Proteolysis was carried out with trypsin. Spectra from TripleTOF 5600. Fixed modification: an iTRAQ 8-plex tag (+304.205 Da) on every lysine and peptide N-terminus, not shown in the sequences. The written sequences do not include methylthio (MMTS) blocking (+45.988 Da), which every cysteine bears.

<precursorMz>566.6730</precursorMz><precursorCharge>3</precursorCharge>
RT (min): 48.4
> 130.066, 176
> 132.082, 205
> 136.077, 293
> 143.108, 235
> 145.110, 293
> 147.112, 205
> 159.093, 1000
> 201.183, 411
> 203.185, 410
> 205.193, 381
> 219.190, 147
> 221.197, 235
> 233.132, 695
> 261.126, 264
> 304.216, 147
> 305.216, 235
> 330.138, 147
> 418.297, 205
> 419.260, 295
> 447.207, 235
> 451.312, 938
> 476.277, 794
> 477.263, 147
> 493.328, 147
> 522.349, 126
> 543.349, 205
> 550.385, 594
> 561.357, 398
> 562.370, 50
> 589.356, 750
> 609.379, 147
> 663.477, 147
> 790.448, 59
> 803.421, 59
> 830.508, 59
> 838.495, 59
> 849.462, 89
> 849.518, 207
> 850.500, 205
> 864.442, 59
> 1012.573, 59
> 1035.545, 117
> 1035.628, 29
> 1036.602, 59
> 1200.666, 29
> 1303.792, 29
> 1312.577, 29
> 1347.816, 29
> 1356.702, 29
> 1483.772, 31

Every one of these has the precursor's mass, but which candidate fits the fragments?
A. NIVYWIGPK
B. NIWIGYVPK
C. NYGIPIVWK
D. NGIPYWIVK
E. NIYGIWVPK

It's D: NGIPYWIVK. Match counts for b and y ions: 2 for A, 2 for B, 3 for C, 8 for D and 2 for E.

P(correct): 90%
Fragment matches:
| m/z | ion |
|---|---|
| 451.312 | y(1) |
| 550.385 | y(2) |
| 663.477 | y(3) |
| 419.260 | b(1) |
| 476.277 | b(2) |
| 589.356 | b(3) |
| 849.462 | b(5) |
| 1035.545 | b(6) |
| 561.357 | a(3) |
| 136.077 | Y immonium |
| 159.093 | W immonium |